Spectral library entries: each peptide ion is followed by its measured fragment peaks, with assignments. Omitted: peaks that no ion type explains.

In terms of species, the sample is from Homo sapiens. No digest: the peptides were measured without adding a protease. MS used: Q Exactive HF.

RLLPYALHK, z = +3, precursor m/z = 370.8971
[
383.278;100 b3
270.193;28 b2
355.283;26 a3
284.173;23 y2
468.294;20 y4
631.358;19 y5
110.072;15 H immonium
728.411;13 y6
266.162;11 y2-H2O
322.188;10 int. ALH
643.395;9 b5
242.198;8 a2
397.257;7 y3
129.103;5 y1-H2O
615.400;5 a5
332.161;4 int. PYA
147.113;4 y1
485.252;3 int. YALH
714.432;3 b6
582.305;3 int. PYALH
450.284;2 y4-H2O
130.087;2 y1-NH3
480.331;2 b4
136.076;2 Y immonium
686.438;2 a6
365.267;2 b3-H2O
366.251;1 b3-NH3
445.246;1 int. LPYA
379.247;1 y3-H2O
]
Confidence in the match: confident

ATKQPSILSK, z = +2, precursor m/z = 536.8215
[
1072.638;100 precursor
644.400;60 y6
129.103;43 y1-H2O
900.554;41 y8
772.459;20 y7
755.433;17 y7-NH3
429.247;17 b4
1001.602;11 y9
234.145;7 y2
411.236;7 b4-H2O
754.448;6 y7-H2O
347.230;5 y3
173.093;5 b2
301.188;4 b3
726.417;4 b7
839.500;3 b8
147.113;3 y1
145.098;3 a2
883.527;3 y8-NH3
595.322;2 b6-H2O
283.177;2 b3-H2O
626.390;2 y6-H2O
216.135;2 y2-H2O
298.177;2 int. PSI
547.347;2 y5
358.210;2 int. TKQ
411.261;1 int. PSIL
926.535;1 b9
460.314;1 y4
]
Confidence in the match: confident

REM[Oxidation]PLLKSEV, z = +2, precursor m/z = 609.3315
[
1217.660;100 precursor
756.410;16 b6
1100.580;12 b9
884.505;10 b7
971.538;9 b8
643.326;5 b5
1082.569;5 b9-H2O
820.507;5 b7-CH4SO
953.526;4 b8-H2O
692.411;4 b6-CH4SO
1036.582;3 b9-CH4SO
462.258;3 y4
433.188;2 b3
728.413;2 a6
229.119;2 y2-H2O
907.537;2 b8-CH4SO
1072.586;2 a9
579.327;1 b5-CH4SO
334.162;1 y3
615.329;1 a5
]
Confidence in the match: confident

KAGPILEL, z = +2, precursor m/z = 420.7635
[
580.383;100 b6
467.299;98 b5
243.134;90 y2-H2O
132.102;63 y1
709.426;63 b7
552.388;33 a6
102.055;23 E immonium
439.304;21 a5
681.431;14 a7
339.203;13 int. AGPI
381.251;13 int. GPIL
268.166;9 int. GPI
691.415;8 b7-H2O
324.229;7 int. PIL
261.145;6 y2
183.150;6 int. PI-CO
155.082;5 int. GP
257.161;5 b3
449.288;4 b5-H2O
354.214;4 b4
200.140;4 b2
211.145;4 int. PI
562.372;4 b6-H2O
450.272;3 b5-NH3
453.272;2 int. PILE
356.219;2 y3-H2O
374.230;2 y3
240.135;2 b3-NH3
290.695;1 b6^2
]
Confidence in the match: confident

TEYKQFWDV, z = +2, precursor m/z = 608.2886
[
985.481;100 y7
203.103;92 a2
231.098;78 b2
1098.491;63 b8
797.384;53 b6
233.114;52 y2
120.081;52 F immonium
159.092;37 W immonium
136.076;34 Y immonium
822.417;27 y6
983.464;25 b7
118.087;14 y1
302.114;13 int. WD
650.317;13 b5
548.248;12 y4-H2O
292.166;11 int. YK
632.306;11 b5-H2O
101.071;11 Q immonium
967.478;10 y7-H2O
102.055;10 E immonium
567.294;9 int. YKQF
215.103;9 y2-H2O
462.215;9 int. QFW
590.308;8 int. KQFW
420.225;7 int. YKQ
1114.522;7 y8
394.162;7 b3
522.257;6 b4
955.467;6 a7
419.195;6 y3
213.087;6 b2-H2O
]
Confidence in the match: confident